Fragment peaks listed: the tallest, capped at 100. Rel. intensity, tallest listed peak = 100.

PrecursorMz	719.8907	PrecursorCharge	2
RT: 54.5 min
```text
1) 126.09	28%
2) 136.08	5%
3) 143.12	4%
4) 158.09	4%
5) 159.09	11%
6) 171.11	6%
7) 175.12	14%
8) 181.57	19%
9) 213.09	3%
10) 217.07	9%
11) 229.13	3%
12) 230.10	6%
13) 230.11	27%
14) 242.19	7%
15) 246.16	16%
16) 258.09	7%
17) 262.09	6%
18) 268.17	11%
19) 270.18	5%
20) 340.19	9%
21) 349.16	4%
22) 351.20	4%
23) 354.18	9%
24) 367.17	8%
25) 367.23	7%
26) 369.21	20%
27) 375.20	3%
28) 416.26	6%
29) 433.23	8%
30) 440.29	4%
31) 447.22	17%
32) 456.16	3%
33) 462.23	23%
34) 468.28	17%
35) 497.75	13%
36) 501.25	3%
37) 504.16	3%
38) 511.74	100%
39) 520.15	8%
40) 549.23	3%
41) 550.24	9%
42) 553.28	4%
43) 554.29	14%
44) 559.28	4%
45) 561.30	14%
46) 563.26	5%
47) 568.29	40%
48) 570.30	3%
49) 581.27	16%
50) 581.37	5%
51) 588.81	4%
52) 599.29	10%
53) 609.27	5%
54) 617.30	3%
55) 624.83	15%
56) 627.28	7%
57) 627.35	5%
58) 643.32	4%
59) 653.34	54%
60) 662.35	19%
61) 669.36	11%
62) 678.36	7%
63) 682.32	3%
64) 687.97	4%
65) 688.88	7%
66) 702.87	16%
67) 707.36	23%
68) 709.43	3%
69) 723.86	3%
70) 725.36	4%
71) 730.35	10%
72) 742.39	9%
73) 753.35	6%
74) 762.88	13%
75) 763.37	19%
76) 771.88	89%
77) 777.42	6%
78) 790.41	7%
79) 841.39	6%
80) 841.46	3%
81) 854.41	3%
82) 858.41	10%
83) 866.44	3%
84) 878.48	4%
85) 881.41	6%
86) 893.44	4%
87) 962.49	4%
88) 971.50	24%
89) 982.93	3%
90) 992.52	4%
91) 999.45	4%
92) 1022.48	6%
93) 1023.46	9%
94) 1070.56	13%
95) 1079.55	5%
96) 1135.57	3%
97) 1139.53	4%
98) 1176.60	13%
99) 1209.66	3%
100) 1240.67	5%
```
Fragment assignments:
imm K(ac)-17: 126.09
imm Y: 136.08
imm K(ac): 143.12
a2: 171.11
y2-17: 213.09
y2: 230.11
y3-18: 349.16
b3-18: 351.20
y3: 367.17
b3: 369.21
a4: 440.29
b4: 468.28
b5: 581.37
y5: 643.32
y11^2: 669.36
b6: 709.43
y6: 730.35
y7-17: 841.39
y7: 858.41
y8: 971.50
y9: 1070.56
b10: 1209.66
y10: 1240.67
Top hit: TPK(+42.01)VIQSLYHPN
How sure: 99%
Mods: acetylation on K3; Formula: C66H103N17O19; Error: +3.6 ppm; Matched intensity: 21%; Neutral mass: 1437.767 Da; Specificity: one end was not made by the enzyme; Order not shown by the fragments: L8-Y9, P11-N12

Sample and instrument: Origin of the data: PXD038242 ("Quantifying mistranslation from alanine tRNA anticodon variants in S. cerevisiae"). Sample origin: Saccharomyces cerevisiae. Recorded for this sample: material: cells; medium: medium lacking leucine and uracil. Enzymatic digestion was performed using trypsin. Peptides were fragmented with HCD and the spectra were recorded on Orbitrap Eclipse.